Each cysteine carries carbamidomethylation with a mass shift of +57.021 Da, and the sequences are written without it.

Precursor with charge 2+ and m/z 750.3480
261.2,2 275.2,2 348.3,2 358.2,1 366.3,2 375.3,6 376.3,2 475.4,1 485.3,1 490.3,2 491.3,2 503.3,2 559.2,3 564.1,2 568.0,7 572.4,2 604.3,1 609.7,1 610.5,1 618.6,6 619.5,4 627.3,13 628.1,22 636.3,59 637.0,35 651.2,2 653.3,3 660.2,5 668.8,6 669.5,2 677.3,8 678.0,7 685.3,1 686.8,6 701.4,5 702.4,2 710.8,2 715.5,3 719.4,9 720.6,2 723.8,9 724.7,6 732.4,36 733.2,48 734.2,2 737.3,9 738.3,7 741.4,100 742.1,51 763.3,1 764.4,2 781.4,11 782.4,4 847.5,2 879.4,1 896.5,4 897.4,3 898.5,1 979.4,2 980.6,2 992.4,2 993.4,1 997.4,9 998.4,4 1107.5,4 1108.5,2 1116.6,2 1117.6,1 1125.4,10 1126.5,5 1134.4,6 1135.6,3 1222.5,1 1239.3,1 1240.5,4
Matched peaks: y3 (375.3) | y5 (653.3) | y6 (781.4) | y7 (896.5) | y8 (997.4) | y9 (1134.4) | y9++ (568.0) | y10++ (636.3) | b3 (366.3) | b4 (503.3) | b6 (719.4) | b9 (1125.4) | y8-H2O (979.4) | y10-H2O++ (627.3) | b3-H2O (348.3) | b6-H2O (701.4) | b8-H2O (992.4) | b9-H2O (1107.5) | prec-H2O++ (741.4) | y3 M+1 (376.3) | b6-H2O M+1 (702.4) | y6 M+1 (782.4) | y8-H2O M+1 (980.6) | y8 M+1 (998.4) | b9 M+1 (1126.5)
Candidate: IDHHTDKYDNNK (confidence 0.99)
Observed mass: 1498.681 Da; Residues the ladder does not order: I1-D2, Y8-D9, N10-K12

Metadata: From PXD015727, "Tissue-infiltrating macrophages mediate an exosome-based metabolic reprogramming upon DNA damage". The sample under study is from Mus musculus. Sample conditions: run type: fraction series; material: bone marrow-derived macrophage conditioned medium; medium: serum-free medium; time: 24 hours culture; extract: SDS-PAGE gel slices, in-gel trypsin digest. The proteins underwent trypsin digestion. For these measurements the instrument was LTQ Orbitrap. Fragment tolerance: 0.5 m/z.